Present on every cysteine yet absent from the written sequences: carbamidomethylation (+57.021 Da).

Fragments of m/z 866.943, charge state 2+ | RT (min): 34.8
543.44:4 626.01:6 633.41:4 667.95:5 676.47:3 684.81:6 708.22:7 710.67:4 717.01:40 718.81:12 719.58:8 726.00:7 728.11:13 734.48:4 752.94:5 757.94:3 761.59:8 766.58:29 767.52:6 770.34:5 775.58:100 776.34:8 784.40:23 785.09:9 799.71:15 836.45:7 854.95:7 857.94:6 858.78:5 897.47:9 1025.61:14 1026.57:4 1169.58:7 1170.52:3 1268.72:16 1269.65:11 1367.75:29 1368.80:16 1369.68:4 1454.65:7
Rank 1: KFIEDTYQGSVVSIF
Posterior probability: 99%
Competing matches: none in contention
Mods: none; Molecular formula: C81H121N17O25; Cleavages seen: 8 of 14; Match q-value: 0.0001; Residues the ladder does not order: K1-T6, G9-S10
Peak labels: {"b14-H2O^2": 775.58, "b12": 1367.75, "b14^2": 784.40, "b11": 1268.72, "b12+i": 1368.80, "b8": 1025.61, "b13^2": 728.11, "b11+i": 1269.65, "b7": 897.47, "y8": 836.45, "b13": 1454.65, "b10": 1169.58, "prec-H2O^2": 857.94, "b6": 734.48, "b8+i": 1026.57, "b10+i": 1170.52}

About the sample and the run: The sample originates from Eubacterium limosum. Sample conditions: strain: ATCC 8486; genome: CP019962.1; material: cells; treatment: gamma-butyrobetaine as growth substrate; dose: 50 mM; medium: defined anaerobic low salt medium. Enzymatic digestion was performed using trypsin. Mass spectrometer used: Orbitrap Fusion. The fragment scans are low resolution (about ±0.5 m/z).